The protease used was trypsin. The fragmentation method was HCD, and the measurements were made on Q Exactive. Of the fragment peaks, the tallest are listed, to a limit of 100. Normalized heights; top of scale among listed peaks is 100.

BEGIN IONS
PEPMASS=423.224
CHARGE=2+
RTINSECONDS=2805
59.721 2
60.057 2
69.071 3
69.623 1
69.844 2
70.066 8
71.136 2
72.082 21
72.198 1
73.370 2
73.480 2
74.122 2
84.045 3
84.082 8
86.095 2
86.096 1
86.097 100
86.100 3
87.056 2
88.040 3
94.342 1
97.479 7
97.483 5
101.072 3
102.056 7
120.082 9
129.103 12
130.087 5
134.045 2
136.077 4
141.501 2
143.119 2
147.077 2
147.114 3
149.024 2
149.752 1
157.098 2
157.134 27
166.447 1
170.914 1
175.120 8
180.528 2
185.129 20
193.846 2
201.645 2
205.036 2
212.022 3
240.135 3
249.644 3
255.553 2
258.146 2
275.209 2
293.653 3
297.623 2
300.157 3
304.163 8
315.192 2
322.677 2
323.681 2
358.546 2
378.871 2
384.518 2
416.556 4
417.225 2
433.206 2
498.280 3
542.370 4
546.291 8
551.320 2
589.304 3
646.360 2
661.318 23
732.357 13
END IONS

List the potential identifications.
  IADLEER [99%]

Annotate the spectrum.
157.134 is a2+, 661.318 is y5+, 185.129 is b2+, 732.357 is y6+, 175.120 is y1+, 546.291 is y4+, 304.163 is y2+, 102.056 is imm(E), 300.157 is b3+, 84.045 is imm(E-H2O), 88.040 is imm(D), 433.206 is y3+, 86.096 is imm(L/I)

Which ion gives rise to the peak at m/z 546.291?
The annotation at m/z 546.291 is y4+, which stands for the last 4 residues (LEER), charge 1+.

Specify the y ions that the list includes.
y1, y2, y3, y4, y5 and y6.

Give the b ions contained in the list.
b2 and b3.